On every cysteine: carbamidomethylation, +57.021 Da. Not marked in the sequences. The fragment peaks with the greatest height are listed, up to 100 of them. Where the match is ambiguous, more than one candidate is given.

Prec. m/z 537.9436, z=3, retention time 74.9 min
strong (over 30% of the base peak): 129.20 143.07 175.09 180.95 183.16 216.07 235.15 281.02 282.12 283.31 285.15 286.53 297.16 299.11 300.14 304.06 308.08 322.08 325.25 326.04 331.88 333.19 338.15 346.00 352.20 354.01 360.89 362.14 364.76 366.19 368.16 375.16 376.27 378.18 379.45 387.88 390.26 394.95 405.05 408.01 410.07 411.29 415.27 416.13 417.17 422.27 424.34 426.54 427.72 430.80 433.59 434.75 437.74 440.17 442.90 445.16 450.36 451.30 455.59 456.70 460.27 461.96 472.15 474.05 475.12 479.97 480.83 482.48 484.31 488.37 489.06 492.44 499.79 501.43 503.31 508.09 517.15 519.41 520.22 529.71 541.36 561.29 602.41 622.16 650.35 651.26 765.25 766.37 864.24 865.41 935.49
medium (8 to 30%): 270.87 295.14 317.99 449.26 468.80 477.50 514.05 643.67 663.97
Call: RKS(+79.97)PQAVDFLSQR
Confidence in the match: near certain
Not ruled out: none found
PTMs: phosphorylation on S3; Calculated monoisotopic mass: 1610.7930 Da; Error: +9.9 ppm; Intensity explained: 13%; Cleavages seen: 6 of 12; Source protein: Homeobox protein YHP1 (YHP1, Q04116); Stretches of unproven order: R1-Q5, A6-V7, S11-Q12
Peak annotations: 503.31 is y_4 | 390.26 is y_3 | 765.25 is y_6 | 650.35 is y_5 | 766.37 is y_6 13C | 129.20 is a_1 | 424.34 is b_7^2 or a_3 | 935.49 is y_8 | 651.26 is y_5 13C | 285.15 is b_2 or y_2-H2O | 175.09 is y_1

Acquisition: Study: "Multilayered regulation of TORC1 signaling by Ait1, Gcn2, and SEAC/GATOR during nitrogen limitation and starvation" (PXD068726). The sample is from Saccharomyces cerevisiae. The proteins underwent trypsin digestion. MS/MS acquired on Orbitrap Fusion Lumos. Fragment tolerance: 0.5 m/z.